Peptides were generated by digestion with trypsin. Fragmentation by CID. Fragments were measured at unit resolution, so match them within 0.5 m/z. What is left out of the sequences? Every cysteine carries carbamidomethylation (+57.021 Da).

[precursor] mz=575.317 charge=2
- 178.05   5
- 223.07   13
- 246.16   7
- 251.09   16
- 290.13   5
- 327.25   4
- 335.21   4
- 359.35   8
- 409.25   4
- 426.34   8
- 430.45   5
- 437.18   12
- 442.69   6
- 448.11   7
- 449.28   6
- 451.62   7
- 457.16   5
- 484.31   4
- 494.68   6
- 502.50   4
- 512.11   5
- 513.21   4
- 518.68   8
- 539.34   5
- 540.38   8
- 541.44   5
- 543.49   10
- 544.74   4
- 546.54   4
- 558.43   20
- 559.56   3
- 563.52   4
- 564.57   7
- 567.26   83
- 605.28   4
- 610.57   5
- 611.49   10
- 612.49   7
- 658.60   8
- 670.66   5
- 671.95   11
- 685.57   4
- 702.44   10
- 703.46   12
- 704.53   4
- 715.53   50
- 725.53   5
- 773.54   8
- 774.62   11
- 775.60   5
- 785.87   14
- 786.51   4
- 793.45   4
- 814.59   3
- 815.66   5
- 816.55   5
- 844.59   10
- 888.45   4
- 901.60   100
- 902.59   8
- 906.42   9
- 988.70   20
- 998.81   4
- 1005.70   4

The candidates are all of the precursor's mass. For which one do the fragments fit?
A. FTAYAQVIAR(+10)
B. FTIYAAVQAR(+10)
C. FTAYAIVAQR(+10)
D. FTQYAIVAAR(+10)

Answer: D

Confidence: near certain, 98%
Peak labels: 327.25: y3, 359.35: b3-H2O, 409.25: y4-NH3, 426.34: y4, 539.34: y5, 540.38: b4, 567.26: precursor-NH3^2, 610.57: y6, 611.49: b5, 773.54: y7, 901.60: y8, 902.59: y8 iso1